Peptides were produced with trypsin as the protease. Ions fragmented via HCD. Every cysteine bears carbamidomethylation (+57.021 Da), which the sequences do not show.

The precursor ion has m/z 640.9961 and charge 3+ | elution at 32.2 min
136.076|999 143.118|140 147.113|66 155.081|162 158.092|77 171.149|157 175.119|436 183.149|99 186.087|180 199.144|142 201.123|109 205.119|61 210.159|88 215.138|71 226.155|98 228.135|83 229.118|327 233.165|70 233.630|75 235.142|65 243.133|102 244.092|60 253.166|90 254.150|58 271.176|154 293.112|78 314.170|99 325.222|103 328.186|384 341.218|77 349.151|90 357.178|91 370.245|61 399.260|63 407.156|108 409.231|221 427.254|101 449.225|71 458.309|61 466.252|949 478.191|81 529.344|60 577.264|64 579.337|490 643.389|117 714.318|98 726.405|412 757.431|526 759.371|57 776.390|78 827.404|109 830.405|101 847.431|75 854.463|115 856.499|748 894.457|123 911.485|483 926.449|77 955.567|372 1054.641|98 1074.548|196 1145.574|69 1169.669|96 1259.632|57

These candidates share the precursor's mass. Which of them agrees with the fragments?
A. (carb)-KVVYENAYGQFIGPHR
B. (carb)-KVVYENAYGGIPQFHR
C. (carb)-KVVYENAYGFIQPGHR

Candidate A. Matched b and y ions per candidate: 15 for A, 10 for B and 12 for C.

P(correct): 99%
Fragment annotation: 175.119 y1+, 409.231 y3+, 205.119 y3++, 466.252 y4+, 233.630 y4++, 579.337 y5+, 726.405 y6+, 854.463 y7+, 911.485 y8+, 1074.548 y9+, 1259.632 y11+, 271.176 b2+, 370.245 b3+, 776.390 b6+, 847.431 b7+, 158.092 y1-NH3+, 449.225 y4-NH3+, 894.457 y8-NH3+, 253.166 b2-H2O+, 254.150 b2-NH3+, 759.371 b6-NH3+, 830.405 b7-NH3+, 155.081 internal GP, 171.149 internal VV-CO, 186.087 internal NA, 199.144 internal VV, 244.092 internal EN, 293.112 internal YE, 349.151 internal NAY, 407.156 internal YEN, 478.191 internal YENA, 136.076 Y immonium